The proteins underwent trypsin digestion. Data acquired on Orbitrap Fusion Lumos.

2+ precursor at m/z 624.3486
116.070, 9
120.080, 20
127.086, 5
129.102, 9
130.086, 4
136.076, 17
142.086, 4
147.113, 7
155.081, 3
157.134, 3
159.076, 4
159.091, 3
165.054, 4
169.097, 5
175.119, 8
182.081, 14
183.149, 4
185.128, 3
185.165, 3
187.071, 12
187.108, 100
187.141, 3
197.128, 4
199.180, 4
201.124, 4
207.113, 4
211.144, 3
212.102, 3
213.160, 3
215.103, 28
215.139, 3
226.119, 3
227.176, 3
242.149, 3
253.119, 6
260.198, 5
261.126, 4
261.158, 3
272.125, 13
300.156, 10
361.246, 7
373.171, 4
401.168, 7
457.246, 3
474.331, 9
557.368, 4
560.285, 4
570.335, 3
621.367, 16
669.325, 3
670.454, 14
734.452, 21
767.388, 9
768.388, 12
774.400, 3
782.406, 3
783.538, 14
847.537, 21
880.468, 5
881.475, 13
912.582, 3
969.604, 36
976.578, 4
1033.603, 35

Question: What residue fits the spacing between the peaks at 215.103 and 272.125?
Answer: The gap amounts to 57.022; the matching residue is glycine (G) at residue mass 57.021.

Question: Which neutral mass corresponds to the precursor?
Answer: M = (m/z − 1.00728) × 2 = 1246.683 Da.

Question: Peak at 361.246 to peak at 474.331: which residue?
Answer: Difference 113.085, in line with leucine or isoleucine (L/I) (residue mass 113.084).

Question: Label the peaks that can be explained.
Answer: {"147.113": "y1", "260.198": "y2", "361.246": "y3", "474.331": "y4", "621.367": "y5", "734.452": "y6", "847.537": "y7", "976.578": "y8", "1033.603": "y9", "215.103": "b2", "272.125": "b3", "401.168": "b4", "129.102": "y1-H2O", "130.086": "y1-NH3", "557.368": "y5-CH4SO", "670.454": "y6-CH4SO", "783.538": "y7-CH4SO", "912.582": "y8-CH4SO", "969.604": "y9-CH4SO", "187.108": "a2", "373.171": "a4", "159.076": "internal GE-CO", "187.071": "internal GE", "197.128": "internal IT-H2O", "199.180": "internal LL-CO", "215.139": "internal IT", "227.176": "internal LL", "261.126": "internal LM(ox)", "300.156": "internal GEL"}

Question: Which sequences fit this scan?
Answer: DVGELLM(ox)ITLK (0.99)

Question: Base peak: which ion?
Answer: mz=187.108; ion=a2; description=the first 2 residues (DV), charge 1+, minus CO